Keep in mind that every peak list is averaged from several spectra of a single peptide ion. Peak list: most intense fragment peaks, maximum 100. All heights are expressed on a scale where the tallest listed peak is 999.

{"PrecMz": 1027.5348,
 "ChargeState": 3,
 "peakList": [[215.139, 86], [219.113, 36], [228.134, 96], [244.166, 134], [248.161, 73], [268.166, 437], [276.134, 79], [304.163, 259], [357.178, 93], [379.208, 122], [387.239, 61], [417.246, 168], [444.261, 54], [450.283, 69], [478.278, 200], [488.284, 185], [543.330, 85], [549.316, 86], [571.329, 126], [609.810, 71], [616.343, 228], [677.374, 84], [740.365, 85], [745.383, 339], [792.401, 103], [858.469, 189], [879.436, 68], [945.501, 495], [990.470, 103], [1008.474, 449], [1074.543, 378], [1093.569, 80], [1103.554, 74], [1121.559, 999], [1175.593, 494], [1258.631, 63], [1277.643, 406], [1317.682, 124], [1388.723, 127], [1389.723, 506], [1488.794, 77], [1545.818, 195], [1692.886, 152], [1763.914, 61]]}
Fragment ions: 215.14 -> LT internal, 219.11 -> AF internal, 268.17 -> PVA internal, 276.13 -> AFG internal, 304.16 -> y2+, 379.21 -> b4+, 417.25 -> y3+, 450.28 -> a5+, 478.28 -> b5+, 488.28 -> y4+, 549.32 -> b6+, 571.33 -> PVAFGV internal, 609.81 -> b12++, 616.34 -> y5+, 677.37 -> b7+, 745.38 -> y6+, 792.40 -> b8+, 858.47 -> y7+, 879.44 -> b9+, 945.50 -> y8+, 990.47 -> b10-H2O+, 1008.47 -> b10+, 1074.54 -> y9+, 1093.57 -> a11+, 1103.55 -> b11-H2O+, 1121.56 -> b11+, 1175.59 -> y10+, 1258.63 -> y11-H2O+, 1317.68 -> b13+, 1388.72 -> b14+, 1389.72 -> y12+, 1488.79 -> y13+, 1545.82 -> y14+, 1692.89 -> y15+, 1763.91 -> y16+
Sequence: GLAHVAQDSEIPVAFGVLTTESIEQAIER
Certainty: near certain
Not ruled out: -
Chemical formula: C135H218N36O46; Bond coverage: 23 of 28; Protein: 6,7-dimethyl-8-ribityllumazine synthase (ribE, P61714); Residues the ladder does not order: G1-H4, L18-T19, E28-R29

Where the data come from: Derived from Escherichia coli. Precursors were fragmented using HCD.